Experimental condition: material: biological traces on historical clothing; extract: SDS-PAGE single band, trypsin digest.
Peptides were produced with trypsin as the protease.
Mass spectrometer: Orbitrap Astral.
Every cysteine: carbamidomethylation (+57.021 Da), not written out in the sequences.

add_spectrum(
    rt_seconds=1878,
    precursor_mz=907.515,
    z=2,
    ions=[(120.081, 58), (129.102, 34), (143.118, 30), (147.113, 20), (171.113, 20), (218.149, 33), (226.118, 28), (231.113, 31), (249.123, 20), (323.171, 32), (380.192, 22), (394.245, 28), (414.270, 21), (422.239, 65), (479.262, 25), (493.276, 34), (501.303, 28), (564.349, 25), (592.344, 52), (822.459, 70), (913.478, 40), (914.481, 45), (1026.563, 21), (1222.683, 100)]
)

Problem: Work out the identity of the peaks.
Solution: {"129.102": "y1-H2O", "143.118": "a2", "147.113": "y1", "171.113": "b2", "218.149": "y2", "226.118": "int. PQ", "323.171": "int. PPQ", "380.192": "int. GPPQ", "414.270": "y4", "422.239": "int. PPQV", "493.276": "b5", "501.303": "y5", "564.349": "a6", "592.344": "b6", "822.459": "y15^2", "913.478": "y8", "914.481": "y8 isotope", "1026.563": "y9", "1222.683": "y11"}

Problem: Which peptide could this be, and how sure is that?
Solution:
1. LGPPQVPVLPEWSPVAK, almost certain

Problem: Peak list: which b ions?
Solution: b2, b5 and b6.

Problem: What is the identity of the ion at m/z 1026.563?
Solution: m/z 1026.563 represents y9, namely the last 9 residues (LPEWSPVAK), charge 1+.

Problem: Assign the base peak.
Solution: The peak at m/z 1222.683 comes from y11, that is, the last 11 residues (PVLPEWSPVAK), charge 1+.